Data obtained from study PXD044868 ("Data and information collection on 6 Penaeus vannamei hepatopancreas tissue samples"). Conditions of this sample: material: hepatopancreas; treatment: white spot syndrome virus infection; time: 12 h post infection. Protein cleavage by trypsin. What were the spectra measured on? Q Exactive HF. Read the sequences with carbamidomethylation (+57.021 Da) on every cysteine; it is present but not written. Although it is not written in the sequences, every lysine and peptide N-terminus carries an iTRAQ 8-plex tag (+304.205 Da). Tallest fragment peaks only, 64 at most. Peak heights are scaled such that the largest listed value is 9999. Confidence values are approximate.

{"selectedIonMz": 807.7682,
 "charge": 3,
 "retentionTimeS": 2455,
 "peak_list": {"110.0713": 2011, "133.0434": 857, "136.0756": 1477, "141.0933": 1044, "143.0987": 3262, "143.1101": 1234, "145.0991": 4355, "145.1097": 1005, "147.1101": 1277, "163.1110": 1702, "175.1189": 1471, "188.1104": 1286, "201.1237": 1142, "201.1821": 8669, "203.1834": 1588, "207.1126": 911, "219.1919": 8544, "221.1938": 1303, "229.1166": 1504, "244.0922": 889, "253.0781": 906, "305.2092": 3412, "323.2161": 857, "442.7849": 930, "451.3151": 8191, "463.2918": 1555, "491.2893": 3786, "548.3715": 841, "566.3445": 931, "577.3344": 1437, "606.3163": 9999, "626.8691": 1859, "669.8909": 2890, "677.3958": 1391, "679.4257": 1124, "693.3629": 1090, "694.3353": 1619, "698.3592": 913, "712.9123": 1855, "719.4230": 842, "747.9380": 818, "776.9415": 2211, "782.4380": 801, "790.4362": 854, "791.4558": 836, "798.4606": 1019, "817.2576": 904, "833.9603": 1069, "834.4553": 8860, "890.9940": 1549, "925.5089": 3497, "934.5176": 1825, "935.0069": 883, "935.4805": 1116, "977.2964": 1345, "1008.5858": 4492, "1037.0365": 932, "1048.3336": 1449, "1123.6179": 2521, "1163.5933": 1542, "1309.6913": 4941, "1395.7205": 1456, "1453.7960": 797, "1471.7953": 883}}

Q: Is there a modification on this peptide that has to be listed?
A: No, none to report.

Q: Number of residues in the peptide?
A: Its length is 17 residues.

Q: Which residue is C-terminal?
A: Threonine (T)

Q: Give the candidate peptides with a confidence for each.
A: EKGTEVTAQDISFTSVT
Estimated probability: 0.99

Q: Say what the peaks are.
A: 834.4553: b(10)²⁺, 925.5089: b(12)-H2O²⁺, 305.2092: whole tag, 776.9415: b(9)²⁺, 626.8691: b(6)²⁺, 712.9123: b(8)²⁺, 934.5176: b(12)²⁺, 890.9940: b(11)²⁺, 577.3344: b(5)²⁺, 677.3958: b(7)²⁺, 201.1237: y(2)-H2O

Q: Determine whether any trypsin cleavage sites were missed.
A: n = 1; after K2.